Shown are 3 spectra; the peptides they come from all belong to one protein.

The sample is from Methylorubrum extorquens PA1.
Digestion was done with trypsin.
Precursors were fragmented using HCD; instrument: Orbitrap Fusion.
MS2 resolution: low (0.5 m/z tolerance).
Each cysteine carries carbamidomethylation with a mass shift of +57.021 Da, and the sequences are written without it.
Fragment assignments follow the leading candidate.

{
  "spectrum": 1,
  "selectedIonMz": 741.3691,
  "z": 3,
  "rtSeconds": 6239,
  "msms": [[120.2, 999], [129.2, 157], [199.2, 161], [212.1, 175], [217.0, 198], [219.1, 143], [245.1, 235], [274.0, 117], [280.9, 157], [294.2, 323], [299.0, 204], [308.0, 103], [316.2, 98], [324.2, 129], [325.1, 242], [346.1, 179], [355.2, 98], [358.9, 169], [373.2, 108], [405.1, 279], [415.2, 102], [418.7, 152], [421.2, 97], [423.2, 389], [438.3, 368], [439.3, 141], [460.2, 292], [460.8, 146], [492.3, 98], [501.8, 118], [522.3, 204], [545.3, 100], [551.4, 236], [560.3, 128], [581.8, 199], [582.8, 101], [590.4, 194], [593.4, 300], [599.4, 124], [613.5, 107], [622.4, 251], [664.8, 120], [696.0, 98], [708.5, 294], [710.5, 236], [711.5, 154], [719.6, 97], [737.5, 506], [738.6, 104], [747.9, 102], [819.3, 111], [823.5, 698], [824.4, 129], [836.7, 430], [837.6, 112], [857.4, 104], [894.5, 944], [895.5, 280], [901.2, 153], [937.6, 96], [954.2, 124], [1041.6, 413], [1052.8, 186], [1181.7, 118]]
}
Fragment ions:
294.2 y2 +FK
423.2 y3 +E
522.3 y4 +V
593.4 y5 +A
708.5 y6 +D
823.5 y7 +D
894.5 y8 +A
1041.6 y9 +F
836.7 y15(2+)
212.1 b2 +NP
325.1 b3 +L
438.3 b4 +I
551.4 b5 +I
622.4 b6 +A
737.5 b7 +D
937.6 b9 +VT
1181.7 b11 +DE
664.8 b12(2+) +F
120.2 immonium F
439.3 b4 isotope
738.6 b7 isotope
824.4 y7 isotope
895.5 y8 isotope
Leading candidate: NPLIIADVTDEFADDAVEFK [99%]

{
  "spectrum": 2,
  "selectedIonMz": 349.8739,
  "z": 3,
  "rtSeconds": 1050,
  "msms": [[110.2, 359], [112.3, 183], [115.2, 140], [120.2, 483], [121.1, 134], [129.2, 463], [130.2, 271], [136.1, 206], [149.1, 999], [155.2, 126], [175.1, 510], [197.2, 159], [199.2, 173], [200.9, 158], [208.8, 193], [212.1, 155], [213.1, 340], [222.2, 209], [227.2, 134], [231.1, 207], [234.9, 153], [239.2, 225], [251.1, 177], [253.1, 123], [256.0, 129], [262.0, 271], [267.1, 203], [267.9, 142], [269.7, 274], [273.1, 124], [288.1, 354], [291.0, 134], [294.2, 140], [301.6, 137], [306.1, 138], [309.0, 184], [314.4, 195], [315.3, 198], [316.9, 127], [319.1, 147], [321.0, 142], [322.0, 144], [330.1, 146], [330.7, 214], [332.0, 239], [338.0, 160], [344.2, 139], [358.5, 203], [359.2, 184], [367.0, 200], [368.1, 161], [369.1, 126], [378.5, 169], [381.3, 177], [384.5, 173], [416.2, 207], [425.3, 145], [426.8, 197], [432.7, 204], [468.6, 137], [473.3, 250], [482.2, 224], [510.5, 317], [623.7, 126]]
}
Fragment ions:
175.1 y1 +R
288.1 y2 +I
425.3 y3 +H
213.1 y3(2+)
381.3 b3 +(pyro)-QLR
510.5 b4 +E
110.2 immonium H
Leading candidate: (pyro)-QLRELHIR [95%]

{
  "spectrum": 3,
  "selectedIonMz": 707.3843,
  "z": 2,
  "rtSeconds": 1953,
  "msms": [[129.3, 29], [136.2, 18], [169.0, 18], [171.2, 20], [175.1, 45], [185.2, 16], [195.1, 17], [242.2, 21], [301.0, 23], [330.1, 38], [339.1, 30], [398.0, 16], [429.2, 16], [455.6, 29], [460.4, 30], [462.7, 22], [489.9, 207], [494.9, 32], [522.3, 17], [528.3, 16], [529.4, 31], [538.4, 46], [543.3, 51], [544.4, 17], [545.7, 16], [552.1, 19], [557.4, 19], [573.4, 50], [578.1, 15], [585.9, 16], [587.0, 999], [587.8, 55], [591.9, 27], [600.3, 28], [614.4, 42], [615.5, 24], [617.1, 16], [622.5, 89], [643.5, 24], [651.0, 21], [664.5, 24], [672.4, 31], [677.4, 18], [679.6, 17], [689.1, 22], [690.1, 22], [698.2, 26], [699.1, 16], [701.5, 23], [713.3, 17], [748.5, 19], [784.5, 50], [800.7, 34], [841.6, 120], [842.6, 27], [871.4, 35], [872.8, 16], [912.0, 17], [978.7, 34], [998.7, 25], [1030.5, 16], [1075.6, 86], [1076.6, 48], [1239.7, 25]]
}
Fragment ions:
175.1 y1 +R
543.3 y5
614.4 y6 +A
784.5 y8 +GI
841.6 y9 +G
978.7 y10 +H
489.9 y10(2+)
1075.6 y11 +P
538.4 y11(2+)
587.0 y12(2+) +P
622.5 y13(2+) +A
651.0 y14(2+) +G
242.2 b3 +LGA
339.1 b4 +P
573.4 b6 +PH
800.7 b9 +GGI
871.4 b10 +A
1239.7 b14
544.4 y5 isotope
842.6 y9 isotope
1076.6 y11 isotope
Leading candidate: LGAPPHGGIAPGVDR [99%]

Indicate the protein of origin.
Aspartate--tRNA(Asp/Asn) ligase (aspS, B7KN33).

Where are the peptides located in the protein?
NPLIIADVTDEFADDAVEFK (295-314), LGAPPHGGIAPGVDR (537-551), QLRELHIR (589-596).

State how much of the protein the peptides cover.
Residue count: 43 covered of 604 total (7%).